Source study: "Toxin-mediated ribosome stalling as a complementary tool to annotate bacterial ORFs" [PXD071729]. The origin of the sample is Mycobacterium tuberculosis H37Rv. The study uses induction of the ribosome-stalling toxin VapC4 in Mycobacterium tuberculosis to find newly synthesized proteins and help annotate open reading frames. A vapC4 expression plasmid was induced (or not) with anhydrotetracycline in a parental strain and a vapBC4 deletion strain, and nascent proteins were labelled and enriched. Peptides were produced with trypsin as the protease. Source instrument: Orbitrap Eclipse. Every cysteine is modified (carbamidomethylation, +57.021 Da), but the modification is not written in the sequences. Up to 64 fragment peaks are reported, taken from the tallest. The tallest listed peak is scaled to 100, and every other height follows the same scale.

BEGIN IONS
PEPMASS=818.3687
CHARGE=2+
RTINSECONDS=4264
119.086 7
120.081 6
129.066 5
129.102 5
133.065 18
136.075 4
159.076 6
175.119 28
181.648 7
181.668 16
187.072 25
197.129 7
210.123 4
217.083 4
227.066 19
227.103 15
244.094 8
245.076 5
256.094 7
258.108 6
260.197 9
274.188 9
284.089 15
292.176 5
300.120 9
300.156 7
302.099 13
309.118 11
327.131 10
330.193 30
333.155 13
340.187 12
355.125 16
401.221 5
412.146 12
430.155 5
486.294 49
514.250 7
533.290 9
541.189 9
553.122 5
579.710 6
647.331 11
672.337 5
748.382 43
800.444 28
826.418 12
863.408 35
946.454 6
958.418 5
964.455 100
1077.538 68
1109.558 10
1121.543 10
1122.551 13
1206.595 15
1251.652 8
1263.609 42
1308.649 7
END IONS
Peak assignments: [(175.119, "y1+ +R"), (274.188, "y2+ +V"), (533.290, "y4+ +CV"), (647.331, "y5+ +N"), (748.382, "y6+ +T"), (863.408, "y7+ +D"), (964.455, "y8+ +T"), (1077.538, "y9+ +L"), (1206.595, "y10+ +E"), (1263.609, "y11+ +G"), (245.076, "b2+ +ED"), (302.099, "b3+ +G"), (430.155, "b5+ +AG"), (946.454, "y8-H2O+"), (227.066, "b2-H2O+"), (284.089, "b3-H2O+"), (355.125, "b4-H2O+"), (412.146, "b5-H2O+"), (541.189, "b6-H2O+"), (217.083, "a2+"), (129.066, "internal GA"), (159.076, "internal GE-CO"), (187.072, "internal GE"), (244.094, "internal DGA"), (258.108, "internal AGE"), (300.156, "internal GEL")]
Candidate peptides:
- EDGAGELTDTNCVVR | 99%
Modified residues: only the fixed ones
Elemental formula: C64H106N20O28S
Matched intensity: 58%
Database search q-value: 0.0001
Protein: Putative trans-acting enoyl reductase Rv2449c (Rv2449c, O53176)